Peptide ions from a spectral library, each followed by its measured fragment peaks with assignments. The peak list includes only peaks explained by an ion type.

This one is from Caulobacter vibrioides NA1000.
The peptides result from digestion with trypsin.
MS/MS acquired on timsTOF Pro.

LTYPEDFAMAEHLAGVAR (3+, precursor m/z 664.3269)
261.123 <17> <int(YP)>
342.129 <36> <int(PED)>
360.192 <41> <b_3-H2O>
473.283 <64> <y_5>
527.771 <19> <y_10^2+>
586.366 <72> <y_6>
592.951 <87> <y_16^3+>
636.819 <19> <y_12^2+>
691.274 <24> <int(PEDFAM)>
723.420 <90> <y_7>
939.456 <27> <y_17^2+>
939.950 <49> <y_17^2+ isotope>
1272.645 <19> <y_12>
1516.713 <105> <y_14>
1613.779 <1000> <y_15>
1776.840 <546> <y_16>
How sure: 0.99

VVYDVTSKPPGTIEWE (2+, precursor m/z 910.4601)
334.140 <140> <y_2>
362.209 <91> <b_3>
463.180 <108> <y_3>
477.236 <728> <b_4>
479.217 <111> <int(YDVT)>
548.310 <349> <a_5>
576.304 <813> <b_5>
649.354 <74> <a_6>
659.291 <87> <y_5-H2O>
659.344 <191> <b_6-H2O>
677.349 <400> <b_6>
734.330 <85> <y_6>
746.376 <114> <b_7-H2O>
764.377 <110> <b_7>
892.474 <301> <b_8>
928.443 <1000> <y_8>
1056.529 <193> <y_9>
1125.563 <85> <y_10-H2O>
1143.577 <289> <y_10>
1244.618 <159> <y_11>
1245.615 <172> <y_11 isotope>
1357.739 <168> <b_13>
1486.767 <209> <b_14>
How sure: 0.99

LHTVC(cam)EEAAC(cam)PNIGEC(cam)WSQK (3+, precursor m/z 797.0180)
433.263 <40> <b_4-H2O>
504.234 <94> <y_8^2+>
548.286 <93> <y_4>
601.269 <117> <y_10-NH3^2+>
609.782 <601> <y_10^2+>
610.288 <833> <y_10^2+ isotope>
681.281 <51> <y_11-NH3^2+>
689.795 <381> <y_11^2+>
708.310 <162> <y_5>
739.345 <82> <b_13-H2O^2+>
776.843 <70> <b_14^2+>
837.360 <133> <y_6>
869.382 <108> <b_7>
894.380 <1000> <y_7>
912.429 <124> <a_8>
940.421 <730> <b_8>
1007.463 <97> <y_8>
1011.458 <978> <b_9>
1014.420 <38> <b_17^2+>
1121.490 <105> <y_9>
1143.495 <165> <a_10>
1171.489 <763> <b_10>
1201.539 <57> <y_10-NH3>
1218.552 <698> <y_10>
1382.588 <40> <b_12>
1467.668 <128> <a_13>
1495.663 <340> <b_13>
1841.777 <77> <b_16>
How sure: 0.99

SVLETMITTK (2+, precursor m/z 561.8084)
230.152 <76> <y_2-H2O>
233.097 <106> <int(TM)>
331.203 <60> <y_3-H2O>
344.180 <90> <int(LET)>
459.750 <77> <y_8-H2O^2+>
462.294 <184> <y_4>
468.754 <59> <y_8^2+>
575.323 <49> <y_5-H2O>
593.336 <209> <y_5>
694.380 <922> <y_6>
805.415 <102> <y_7-H2O>
823.425 <613> <y_7>
918.503 <168> <y_8-H2O>
936.512 <1000> <y_8>
How sure: 0.99